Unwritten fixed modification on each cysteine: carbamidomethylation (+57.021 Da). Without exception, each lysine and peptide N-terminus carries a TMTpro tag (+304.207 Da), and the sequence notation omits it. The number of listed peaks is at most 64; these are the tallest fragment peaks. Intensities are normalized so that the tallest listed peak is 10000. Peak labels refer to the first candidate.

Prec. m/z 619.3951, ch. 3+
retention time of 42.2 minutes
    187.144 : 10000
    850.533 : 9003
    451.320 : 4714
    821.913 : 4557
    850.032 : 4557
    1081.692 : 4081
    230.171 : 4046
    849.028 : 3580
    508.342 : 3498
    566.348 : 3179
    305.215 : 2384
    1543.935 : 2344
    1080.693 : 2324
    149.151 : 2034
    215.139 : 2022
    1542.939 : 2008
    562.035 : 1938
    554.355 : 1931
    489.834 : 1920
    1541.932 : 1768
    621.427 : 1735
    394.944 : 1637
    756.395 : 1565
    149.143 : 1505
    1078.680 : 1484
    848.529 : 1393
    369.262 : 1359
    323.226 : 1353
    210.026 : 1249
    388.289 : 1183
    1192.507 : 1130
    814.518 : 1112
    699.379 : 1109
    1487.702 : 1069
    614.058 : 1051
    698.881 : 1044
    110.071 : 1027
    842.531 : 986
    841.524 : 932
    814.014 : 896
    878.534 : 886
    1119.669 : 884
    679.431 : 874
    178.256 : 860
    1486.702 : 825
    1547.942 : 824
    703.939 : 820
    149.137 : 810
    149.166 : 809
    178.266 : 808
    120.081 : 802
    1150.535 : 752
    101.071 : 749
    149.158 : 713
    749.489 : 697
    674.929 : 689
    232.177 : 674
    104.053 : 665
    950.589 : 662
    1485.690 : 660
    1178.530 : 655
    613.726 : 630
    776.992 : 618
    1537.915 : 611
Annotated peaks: 101.07 -> immonium Q, 305.22 -> cleaved tag, 369.26 -> b1++, 451.32 -> y1+, 489.83 -> b3++, 508.34 -> y2+, 554.36 -> b4++, 613.73 -> precursor-NH3+++, 614.06 -> precursor-NH3+++ 13C, 621.43 -> y3+, 674.93 -> b6++, 749.49 -> y4+, 878.53 -> y5+, 1119.67 -> y7+
Best hit: KLQEQLGK
Est. probability: 90%
Elemental formula: C65[13C]21H149N15[15N]6O22
Error: -4.2 ppm
Matched intensity: 20%
Protein: Ribosome-binding protein 1 (Rrbp1, Q99PL5)
Location: 1585-1592
Species: Mus musculus
Residues whose order the peaks leave open: L2-Q3

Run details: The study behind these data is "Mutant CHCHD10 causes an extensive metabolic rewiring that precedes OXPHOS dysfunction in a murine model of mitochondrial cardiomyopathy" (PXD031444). This one is from Mus musculus. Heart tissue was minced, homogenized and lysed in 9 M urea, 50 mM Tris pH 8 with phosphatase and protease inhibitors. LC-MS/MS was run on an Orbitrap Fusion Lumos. Experimental condition: material: heart. For digestion, trypsin was used. Instrument: Orbitrap Fusion Lumos (fragmentation by HCD).